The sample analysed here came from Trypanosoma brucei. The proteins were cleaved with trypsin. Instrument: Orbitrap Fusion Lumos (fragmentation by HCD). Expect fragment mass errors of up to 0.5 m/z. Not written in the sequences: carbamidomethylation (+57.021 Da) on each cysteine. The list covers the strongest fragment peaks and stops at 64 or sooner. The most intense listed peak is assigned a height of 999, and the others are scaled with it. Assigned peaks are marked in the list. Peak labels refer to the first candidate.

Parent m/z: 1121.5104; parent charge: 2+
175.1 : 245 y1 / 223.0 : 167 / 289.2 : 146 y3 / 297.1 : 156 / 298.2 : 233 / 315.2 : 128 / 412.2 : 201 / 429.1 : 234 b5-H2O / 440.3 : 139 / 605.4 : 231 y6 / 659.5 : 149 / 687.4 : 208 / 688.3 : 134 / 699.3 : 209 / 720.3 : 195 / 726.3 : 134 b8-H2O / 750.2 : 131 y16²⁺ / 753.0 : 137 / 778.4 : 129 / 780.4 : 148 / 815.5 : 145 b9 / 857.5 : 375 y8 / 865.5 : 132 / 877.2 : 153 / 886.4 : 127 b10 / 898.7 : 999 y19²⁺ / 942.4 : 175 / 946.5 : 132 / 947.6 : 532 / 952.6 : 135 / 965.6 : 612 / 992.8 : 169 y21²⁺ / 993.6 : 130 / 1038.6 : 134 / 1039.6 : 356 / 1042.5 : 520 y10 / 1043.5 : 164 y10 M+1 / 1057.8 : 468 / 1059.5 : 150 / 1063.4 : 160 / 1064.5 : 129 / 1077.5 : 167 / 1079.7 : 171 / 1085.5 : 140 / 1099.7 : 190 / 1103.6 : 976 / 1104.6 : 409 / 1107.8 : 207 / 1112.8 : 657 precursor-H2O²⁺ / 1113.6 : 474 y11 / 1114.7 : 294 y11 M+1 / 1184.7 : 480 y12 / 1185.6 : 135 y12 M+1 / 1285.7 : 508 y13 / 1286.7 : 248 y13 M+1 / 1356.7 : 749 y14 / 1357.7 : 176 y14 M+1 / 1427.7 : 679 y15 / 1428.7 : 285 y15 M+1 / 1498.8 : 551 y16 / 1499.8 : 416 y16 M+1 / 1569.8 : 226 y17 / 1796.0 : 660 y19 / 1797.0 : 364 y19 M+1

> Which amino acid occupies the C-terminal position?
R, that is, arginine.

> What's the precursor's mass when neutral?
2241.006 Da; that is (m/z − 1.00728) times 2.

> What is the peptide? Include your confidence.
1. SGNTSPEAAAATAAGQHDNTTGGR, probability 0.99

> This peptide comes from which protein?
Mitochondrial glycoprotein-like protein (Tb07.21H15.310, Q57XS8), residues 276 to 299.

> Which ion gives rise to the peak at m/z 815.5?
m/z 815.5 is b9: the first 9 residues (SGNTSPEAA), charge 1+.

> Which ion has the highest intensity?
At m/z 898.7 the ion is y19²⁺, which denotes the last 19 residues (PEAAAATAAGQHDNTTGGR), charge 2+.